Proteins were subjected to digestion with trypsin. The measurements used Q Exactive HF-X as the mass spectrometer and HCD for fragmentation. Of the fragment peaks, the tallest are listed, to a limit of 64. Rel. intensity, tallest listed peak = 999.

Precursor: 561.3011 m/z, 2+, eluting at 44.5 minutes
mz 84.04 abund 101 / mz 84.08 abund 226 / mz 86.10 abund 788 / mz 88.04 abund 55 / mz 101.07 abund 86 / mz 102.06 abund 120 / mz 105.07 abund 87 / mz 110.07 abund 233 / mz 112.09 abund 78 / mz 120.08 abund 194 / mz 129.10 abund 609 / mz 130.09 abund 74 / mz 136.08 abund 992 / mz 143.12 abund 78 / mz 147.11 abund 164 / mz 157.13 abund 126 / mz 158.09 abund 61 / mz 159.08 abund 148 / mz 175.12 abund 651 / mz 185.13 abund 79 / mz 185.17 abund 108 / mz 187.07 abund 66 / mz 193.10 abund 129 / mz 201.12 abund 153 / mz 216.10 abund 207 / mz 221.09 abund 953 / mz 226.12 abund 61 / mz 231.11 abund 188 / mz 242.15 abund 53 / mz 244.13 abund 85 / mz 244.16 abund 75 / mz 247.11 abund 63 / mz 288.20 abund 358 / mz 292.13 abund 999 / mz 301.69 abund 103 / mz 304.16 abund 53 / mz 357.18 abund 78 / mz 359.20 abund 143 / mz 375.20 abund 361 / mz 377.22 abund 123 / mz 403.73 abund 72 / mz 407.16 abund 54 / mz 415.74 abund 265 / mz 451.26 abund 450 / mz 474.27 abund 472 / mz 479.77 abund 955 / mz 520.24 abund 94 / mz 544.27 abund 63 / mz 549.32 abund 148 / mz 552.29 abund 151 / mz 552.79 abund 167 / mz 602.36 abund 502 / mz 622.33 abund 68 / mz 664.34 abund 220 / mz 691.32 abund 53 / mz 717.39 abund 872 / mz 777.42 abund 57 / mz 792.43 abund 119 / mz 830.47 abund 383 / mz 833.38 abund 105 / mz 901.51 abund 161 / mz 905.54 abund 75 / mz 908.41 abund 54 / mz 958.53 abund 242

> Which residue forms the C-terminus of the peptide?
Arginine, i.e. R.

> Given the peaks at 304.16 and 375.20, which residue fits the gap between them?
The interval measures 71.04 and matches alanine (A), residue mass 71.04.

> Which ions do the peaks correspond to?
ion	m/z
y1+	175.12
y2+	304.16
y3+	375.20
y4+	474.27
y5+	602.36
y5++	301.69
y6+	717.39
y6++	359.20
y7+	830.47
y7++	415.74
y8+	901.51
y8++	451.26
y9+	958.53
y9++	479.77
b2+	221.09
b3+	292.13
b5+	520.24
y1-NH3+	158.09
a2+	193.10
prec-H2O++	552.29
prec-NH3++	552.79
AL-CO internal	157.13
AL internal	185.13
GAL internal	242.15
DK internal	244.13
GALD internal	357.18
imm(E-H2O)	84.04
imm(K-NH3)	84.08
imm(L/I)	86.10
imm(D)	88.04
imm(E)	102.06
imm(R-NH3)	112.09
imm(Y)	136.08

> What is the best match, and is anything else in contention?
YGALDKVAER
Chance of being right: 0.99

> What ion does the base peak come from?
Identity of m/z 292.13: b3+ - the first 3 residues (YGA), charge 1+.